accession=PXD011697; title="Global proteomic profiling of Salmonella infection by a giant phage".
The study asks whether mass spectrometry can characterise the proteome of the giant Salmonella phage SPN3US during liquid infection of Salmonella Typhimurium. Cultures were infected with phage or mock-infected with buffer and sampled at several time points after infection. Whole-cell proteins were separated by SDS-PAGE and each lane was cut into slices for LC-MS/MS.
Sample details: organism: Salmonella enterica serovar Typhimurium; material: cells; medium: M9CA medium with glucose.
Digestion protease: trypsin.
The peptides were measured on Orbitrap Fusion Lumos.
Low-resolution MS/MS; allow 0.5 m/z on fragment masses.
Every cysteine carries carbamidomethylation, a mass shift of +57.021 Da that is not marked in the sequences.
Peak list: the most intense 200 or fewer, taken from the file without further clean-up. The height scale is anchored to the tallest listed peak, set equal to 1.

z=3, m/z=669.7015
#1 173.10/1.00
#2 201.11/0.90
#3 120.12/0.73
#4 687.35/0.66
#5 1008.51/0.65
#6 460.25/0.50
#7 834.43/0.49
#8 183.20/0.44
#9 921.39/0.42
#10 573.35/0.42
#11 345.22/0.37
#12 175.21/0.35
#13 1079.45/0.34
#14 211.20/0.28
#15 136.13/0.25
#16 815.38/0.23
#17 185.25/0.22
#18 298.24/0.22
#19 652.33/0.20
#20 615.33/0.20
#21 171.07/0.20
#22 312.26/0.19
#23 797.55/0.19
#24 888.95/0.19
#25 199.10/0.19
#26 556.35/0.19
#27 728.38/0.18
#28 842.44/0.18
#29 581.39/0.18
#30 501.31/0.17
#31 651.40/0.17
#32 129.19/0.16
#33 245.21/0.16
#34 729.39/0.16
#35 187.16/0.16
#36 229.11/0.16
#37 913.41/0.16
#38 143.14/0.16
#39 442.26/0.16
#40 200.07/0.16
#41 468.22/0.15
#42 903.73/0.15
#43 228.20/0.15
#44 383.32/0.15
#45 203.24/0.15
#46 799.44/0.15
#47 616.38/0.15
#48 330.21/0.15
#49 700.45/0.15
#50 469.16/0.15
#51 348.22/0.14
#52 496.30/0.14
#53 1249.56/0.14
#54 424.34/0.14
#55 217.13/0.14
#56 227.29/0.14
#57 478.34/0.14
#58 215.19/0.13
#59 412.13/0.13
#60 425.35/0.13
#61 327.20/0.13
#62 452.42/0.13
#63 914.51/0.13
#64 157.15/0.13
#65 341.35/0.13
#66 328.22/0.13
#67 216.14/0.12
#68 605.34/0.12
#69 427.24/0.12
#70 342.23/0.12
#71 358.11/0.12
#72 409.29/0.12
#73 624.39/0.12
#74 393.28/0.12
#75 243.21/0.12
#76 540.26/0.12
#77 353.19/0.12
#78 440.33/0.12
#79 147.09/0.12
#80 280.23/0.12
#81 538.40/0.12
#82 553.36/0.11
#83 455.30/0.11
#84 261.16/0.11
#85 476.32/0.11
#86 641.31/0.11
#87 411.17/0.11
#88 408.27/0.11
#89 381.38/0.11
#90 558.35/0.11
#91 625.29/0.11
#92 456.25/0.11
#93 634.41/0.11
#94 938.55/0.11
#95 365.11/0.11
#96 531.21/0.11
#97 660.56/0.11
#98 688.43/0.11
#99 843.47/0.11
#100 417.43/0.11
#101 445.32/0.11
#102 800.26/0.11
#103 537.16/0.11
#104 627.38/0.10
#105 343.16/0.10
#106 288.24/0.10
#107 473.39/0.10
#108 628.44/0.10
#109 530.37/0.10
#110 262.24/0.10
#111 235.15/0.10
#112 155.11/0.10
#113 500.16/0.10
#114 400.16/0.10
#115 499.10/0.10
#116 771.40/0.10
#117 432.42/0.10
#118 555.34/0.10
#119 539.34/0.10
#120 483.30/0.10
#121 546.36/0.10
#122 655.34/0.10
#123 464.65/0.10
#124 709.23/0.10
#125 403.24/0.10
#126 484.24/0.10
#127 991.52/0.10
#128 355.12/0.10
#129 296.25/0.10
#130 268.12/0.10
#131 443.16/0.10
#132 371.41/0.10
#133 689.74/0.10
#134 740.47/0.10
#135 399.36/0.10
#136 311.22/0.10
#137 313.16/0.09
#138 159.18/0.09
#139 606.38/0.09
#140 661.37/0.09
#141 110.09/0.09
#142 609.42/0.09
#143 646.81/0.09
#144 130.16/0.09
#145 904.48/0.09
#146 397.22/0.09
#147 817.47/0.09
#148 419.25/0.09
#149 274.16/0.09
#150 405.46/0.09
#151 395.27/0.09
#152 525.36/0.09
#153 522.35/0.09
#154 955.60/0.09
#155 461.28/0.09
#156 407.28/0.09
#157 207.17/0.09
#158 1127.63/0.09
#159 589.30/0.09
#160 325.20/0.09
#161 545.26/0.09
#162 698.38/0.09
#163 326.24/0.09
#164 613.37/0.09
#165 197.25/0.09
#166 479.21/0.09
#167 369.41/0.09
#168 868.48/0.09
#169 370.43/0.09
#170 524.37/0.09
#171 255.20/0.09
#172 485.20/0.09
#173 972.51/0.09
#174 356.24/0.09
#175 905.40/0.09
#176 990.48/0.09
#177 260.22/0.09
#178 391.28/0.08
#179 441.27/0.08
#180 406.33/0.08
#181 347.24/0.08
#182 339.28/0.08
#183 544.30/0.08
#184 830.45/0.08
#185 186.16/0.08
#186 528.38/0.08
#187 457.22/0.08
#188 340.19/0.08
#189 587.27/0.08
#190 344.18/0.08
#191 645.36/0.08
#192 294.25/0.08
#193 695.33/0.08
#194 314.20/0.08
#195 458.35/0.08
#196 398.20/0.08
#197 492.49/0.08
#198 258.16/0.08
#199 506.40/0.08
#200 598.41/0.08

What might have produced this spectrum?
TVFPISLGLASSFNLDAVR
Posterior probability: 99%

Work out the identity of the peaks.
{"175.21": "y1 +R", "274.16": "y2 +V", "345.22": "y3 +A", "460.25": "y4 +D", "573.35": "y5 +L", "687.35": "y6 +N", "834.43": "y7 +F", "921.39": "y8 +S", "1008.51": "y9 +S", "1079.45": "y10 +A", "1249.56": "y12 +GL", "830.45": "y16²⁺", "201.11": "b2 +TV", "348.22": "b3 +F", "445.32": "b4 +P", "558.35": "b5 +I", "645.36": "b6 +S", "815.38": "b8 +LG", "183.20": "b2-H2O", "330.21": "b3-H2O", "427.24": "b4-H2O", "627.38": "b6-H2O", "740.47": "b7-H2O", "173.10": "a2", "540.26": "y10²⁺ or b5-H2O", "120.12": "Imm-F", "461.28": "y4 iso1", "688.43": "y6 iso1"}

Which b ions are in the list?
b2, b3, b4, b5, b6 and b8.

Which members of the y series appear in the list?
y1, y2, y3, y4, y5, y6, y7, y8, y9, y10, y12 and y16.